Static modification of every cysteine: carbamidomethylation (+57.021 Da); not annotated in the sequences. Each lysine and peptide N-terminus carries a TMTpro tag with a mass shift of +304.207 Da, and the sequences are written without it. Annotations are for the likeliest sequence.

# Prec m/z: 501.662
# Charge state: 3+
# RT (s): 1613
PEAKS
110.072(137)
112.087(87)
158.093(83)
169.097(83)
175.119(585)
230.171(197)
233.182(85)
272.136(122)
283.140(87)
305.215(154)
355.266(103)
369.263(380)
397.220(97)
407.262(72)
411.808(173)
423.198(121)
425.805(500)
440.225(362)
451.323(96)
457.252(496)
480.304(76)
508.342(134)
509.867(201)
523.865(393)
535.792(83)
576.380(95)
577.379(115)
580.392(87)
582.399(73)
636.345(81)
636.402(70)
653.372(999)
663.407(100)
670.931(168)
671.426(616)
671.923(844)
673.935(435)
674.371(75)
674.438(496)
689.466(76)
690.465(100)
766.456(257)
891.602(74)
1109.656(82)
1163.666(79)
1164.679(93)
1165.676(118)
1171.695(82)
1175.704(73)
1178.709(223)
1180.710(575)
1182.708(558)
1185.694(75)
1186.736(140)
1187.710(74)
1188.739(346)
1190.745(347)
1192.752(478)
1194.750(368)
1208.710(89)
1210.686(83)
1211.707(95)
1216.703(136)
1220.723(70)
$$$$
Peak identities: 175.119 = y1 +R; 457.252 = y4 +PAN; 653.372 = y6 +PV; 766.456 = y7 +I; 369.263 = b1^2+ +K; 425.805 = b2^2+ +I; 523.865 = b4^2+ +PV; 158.093 = y1-NH3; 272.136 = y2-NH3; 440.225 = y4-NH3; 636.345 = y6-NH3; 283.140 = int PAN; 407.262 = int IPVP; 112.087 = immonium R-NH3; 305.215 = intact tag
Putative peptide: KIPVPANR (0.99)
Modifications: only the fixed ones; Calculated mass: 1501.9590 Da; Share of listed intensity explained: 34%; Cleavages seen: 4 of 7; Source protein: RNA-binding protein PNO1 (PNO1, Q9NRX1); Location: 77-84; Stretches of unproven order: P3-V4, P5-N7

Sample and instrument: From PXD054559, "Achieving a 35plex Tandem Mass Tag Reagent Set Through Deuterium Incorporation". The sample was sourced from Homo sapiens. Protease for the digest: trypsin. Spectra were acquired by HCD fragmentation.